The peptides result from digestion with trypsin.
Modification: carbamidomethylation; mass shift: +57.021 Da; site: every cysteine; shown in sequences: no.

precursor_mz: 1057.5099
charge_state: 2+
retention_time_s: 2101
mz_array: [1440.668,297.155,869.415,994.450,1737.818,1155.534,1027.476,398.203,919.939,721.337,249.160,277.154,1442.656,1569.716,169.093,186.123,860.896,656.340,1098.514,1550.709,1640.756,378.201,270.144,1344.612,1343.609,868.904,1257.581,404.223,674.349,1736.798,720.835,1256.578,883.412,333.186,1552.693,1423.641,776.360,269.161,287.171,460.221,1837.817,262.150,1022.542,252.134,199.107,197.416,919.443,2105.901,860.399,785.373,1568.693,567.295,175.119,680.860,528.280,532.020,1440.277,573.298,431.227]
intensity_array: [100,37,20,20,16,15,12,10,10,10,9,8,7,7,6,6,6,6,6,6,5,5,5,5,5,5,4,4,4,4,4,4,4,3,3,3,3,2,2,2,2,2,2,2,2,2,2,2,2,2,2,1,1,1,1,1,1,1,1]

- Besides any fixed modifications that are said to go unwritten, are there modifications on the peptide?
  No modification to report.

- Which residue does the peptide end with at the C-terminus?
  R, arginine.

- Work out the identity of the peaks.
  175.12,y1
262.15,y2
333.19,y3
404.22,y4
1027.48,y10
1098.51,y11
1155.53,y12
1256.58,y13
1343.61,y14
1440.67,y15
720.84,y15++
1736.80,y18
868.90,y18++
919.44,y19++
277.15,b2
378.20,b3
674.35,b6
1423.64,y15-NH3
1550.71,y16-H2O
776.36,y16-NH3++
860.40,y18-NH3++
528.28,b5-H2O
656.34,b6-H2O
249.16,a2
199.11,int TP
252.13,int TPA-H2O
270.14,int TPA
297.16,int PAQ
398.20,int TPAQ
1257.58,y13 isotope
1344.61,y14 isotope

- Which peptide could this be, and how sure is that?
  YITPAQPSTGAGSTTNYAASR (high)